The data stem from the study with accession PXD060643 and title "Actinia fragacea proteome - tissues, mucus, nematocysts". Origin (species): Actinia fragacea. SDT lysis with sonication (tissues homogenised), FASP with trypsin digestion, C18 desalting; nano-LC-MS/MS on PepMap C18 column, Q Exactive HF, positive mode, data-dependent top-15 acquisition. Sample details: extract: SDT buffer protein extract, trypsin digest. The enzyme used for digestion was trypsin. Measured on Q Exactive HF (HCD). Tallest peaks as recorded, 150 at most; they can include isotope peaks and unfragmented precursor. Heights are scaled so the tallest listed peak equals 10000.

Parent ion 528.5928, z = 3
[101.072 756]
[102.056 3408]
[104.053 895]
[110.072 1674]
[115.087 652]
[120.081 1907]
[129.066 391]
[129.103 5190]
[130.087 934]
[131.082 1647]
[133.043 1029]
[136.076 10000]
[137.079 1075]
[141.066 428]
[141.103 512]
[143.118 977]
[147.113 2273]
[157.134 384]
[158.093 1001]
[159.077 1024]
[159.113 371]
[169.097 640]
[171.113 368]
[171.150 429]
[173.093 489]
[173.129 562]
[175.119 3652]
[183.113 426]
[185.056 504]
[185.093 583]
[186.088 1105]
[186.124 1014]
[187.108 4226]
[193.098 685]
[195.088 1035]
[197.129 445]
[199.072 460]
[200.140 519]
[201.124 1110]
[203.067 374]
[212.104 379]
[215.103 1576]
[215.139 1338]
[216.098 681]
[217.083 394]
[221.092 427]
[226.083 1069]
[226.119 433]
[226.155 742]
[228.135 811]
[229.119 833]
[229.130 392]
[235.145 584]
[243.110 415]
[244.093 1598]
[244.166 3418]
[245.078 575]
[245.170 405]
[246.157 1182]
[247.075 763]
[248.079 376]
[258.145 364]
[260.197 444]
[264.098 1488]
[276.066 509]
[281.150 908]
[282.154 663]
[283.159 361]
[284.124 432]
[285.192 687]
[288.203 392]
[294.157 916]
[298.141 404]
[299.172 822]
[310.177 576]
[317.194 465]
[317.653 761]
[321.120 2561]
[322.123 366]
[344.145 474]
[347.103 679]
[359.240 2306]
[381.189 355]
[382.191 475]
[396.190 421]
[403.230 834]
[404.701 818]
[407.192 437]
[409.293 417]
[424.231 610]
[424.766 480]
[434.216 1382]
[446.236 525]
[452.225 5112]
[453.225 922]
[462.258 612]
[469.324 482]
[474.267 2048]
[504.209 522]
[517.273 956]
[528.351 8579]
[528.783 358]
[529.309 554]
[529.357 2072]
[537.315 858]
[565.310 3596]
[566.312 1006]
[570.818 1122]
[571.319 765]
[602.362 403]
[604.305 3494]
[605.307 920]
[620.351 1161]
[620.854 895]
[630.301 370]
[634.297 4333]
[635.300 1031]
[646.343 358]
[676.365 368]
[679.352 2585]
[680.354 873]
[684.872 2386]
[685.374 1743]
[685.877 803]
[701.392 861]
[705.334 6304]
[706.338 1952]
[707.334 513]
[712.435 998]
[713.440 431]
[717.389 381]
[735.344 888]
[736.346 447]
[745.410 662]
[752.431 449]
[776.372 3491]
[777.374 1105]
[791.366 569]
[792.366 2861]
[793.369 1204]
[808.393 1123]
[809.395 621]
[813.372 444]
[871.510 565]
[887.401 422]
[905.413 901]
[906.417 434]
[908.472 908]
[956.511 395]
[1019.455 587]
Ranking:
1) HGVSAINEAAC(cam)DIAR, probability 99%
Modified residues: carbamidomethylation on C11
Bond coverage: 13 of 14
Neutral mass: 1582.757 Da
Termini: one end was not made by the enzyme
Residues the ladder does not order: H1-G2
Marked peaks:
- imm E, 102.056
- imm H, 110.072
- imm C(cam), 133.043
- y1-17, 158.093
- y1, 175.119
- b2, 195.088
- y2-17, 229.130
- y2, 246.157
- int VSA, 258.145
- b3, 294.157
- int AIN, 299.172
- y5(2+), 317.653
- int AC(cam)D, 347.103
- y3, 359.240
- b4, 381.189
- b8-17(2+), 396.190
- b8(2+), 404.701
- a5, 424.231
- b5-18, 434.216
- b5, 452.225
- b5 iso1, 453.225
- y4, 474.267
- a6, 537.315
- b6, 565.310
- b6 iso1, 566.312
- y5, 634.297
- y5 iso1, 635.300
- b7, 679.352
- b7 iso1, 680.354
- y6, 705.334
- y6 iso1, 706.338
- y7, 776.372
- y7 iso1, 777.374
- b8-17, 791.366
- b8, 808.393
- b8 iso1, 809.395
- y8-18, 887.401
- y8, 905.413
- y8 iso1, 906.417
- y9, 1019.455